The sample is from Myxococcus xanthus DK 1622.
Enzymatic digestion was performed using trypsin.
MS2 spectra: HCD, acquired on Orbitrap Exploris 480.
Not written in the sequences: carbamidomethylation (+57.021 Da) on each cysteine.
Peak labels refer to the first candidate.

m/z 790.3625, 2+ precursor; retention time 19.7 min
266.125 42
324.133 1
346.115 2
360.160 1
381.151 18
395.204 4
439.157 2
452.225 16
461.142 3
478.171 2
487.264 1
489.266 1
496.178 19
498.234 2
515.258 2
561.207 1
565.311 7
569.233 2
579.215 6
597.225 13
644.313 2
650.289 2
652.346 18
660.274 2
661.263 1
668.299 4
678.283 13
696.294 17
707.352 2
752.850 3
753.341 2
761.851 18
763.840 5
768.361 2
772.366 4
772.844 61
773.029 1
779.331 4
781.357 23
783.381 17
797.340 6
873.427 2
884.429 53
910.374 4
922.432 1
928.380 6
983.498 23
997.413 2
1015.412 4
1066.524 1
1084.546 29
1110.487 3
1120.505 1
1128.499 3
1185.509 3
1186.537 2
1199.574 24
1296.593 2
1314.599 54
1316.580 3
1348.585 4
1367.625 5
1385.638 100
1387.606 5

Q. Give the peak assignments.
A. 266.13 b3, 324.13 internal HAD, 381.15 b4, 395.20 y3, 439.16 internal HADD, 452.23 y4, 478.17 b5-18, 496.18 b5, 565.31 y5, 569.23 a6, 579.22 b6-18, 597.23 b6, 652.35 y6, 668.30 a7, 678.28 b7-18, 696.29 b7, 752.85 y14-18^2+, 753.34 y14-17^2+, 761.85 y14^2+, 779.33 b8-18, 781.36 precursor-18^2+, 783.38 y7, 797.34 b8, 884.43 y8, 910.37 b9-18, 928.38 b9, 983.50 y9, 997.41 b10-18, 1015.41 b10, 1084.55 y10, 1110.49 b11-18, 1128.50 b11, 1199.57 y11, 1296.59 y12-18, 1314.60 y12, 1348.59 b13, 1367.63 y13-18, 1385.64 y13, 1387.61 b14-18

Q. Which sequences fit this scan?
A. GHADDTVTMSLGYGR (prob. 0.99)

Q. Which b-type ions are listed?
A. b3, b4, b5, b6, b7, b8, b9, b10, b11 and b13.

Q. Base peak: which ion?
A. Identity of m/z 1385.638: y13 - the last 13 residues (ADDTVTMSLGYGR), charge 1+.

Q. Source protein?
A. Molybdopterin oxidoreductase, iron-sulfur binding subunit (MXAN_6079, Q1CZF9), residues 699 to 713.